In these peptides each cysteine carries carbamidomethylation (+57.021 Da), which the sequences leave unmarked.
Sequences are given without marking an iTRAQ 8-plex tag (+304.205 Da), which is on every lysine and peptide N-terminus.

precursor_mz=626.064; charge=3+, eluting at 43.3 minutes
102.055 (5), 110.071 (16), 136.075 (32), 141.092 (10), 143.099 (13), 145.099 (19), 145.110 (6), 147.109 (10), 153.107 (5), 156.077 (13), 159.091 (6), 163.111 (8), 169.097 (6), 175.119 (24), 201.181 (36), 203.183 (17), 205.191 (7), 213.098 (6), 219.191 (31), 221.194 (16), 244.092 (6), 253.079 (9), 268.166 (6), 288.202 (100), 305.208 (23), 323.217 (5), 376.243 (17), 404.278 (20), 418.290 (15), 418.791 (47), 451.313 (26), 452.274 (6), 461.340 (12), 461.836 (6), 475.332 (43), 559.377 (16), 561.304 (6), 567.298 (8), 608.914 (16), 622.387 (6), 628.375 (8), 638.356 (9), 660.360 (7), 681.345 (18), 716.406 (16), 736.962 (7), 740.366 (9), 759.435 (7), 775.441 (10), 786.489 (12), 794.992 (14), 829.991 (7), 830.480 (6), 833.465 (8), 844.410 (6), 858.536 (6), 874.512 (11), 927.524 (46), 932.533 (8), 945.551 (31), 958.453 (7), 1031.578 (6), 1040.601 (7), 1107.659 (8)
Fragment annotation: 175.12 [y1 +R] | 288.20 [y2 +L] | 561.30 [y5 +SAD] | 660.36 [y6 +V] | 759.44 [y7 +V] | 830.48 [y8 +A] | 927.52 [y9 +P] | 1040.60 [y10 +L] | 736.96 [y11²⁺ +K] | 404.28 [b1 +V] | 418.79 [b2²⁺ +K] | 475.33 [b3²⁺ +L] | 559.38 [b5²⁺ +PA] | 608.91 [b6²⁺ +V] | 794.99 [b10²⁺] | 786.49 [b10-NH3²⁺] | 268.17 [internal-PAV]
Proposed sequence: VKLPAVVSADLR
Confidence in the match: very strong
Could also be: -
Modifications: only the fixed ones; Chemical formula: C71[13C]14H150N22[15N]2O22; Bonds covered: 9 of 11; Protein: Electron transfer flavoprotein subunit beta (C7M84_007743, A0A3R7R0B0); Protein's organism: Penaeus vannamei; Observed mass: 1875.170 Da; Order taken from the database: S8-D10

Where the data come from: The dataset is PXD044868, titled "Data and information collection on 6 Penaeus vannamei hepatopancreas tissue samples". Species: Penaeus vannamei. Sample details: material: hepatopancreas; treatment: white spot syndrome virus infection; time: 12 h post infection. Proteins were cut into peptides with trypsin. Tandem mass spectra were obtained on Q Exactive HF.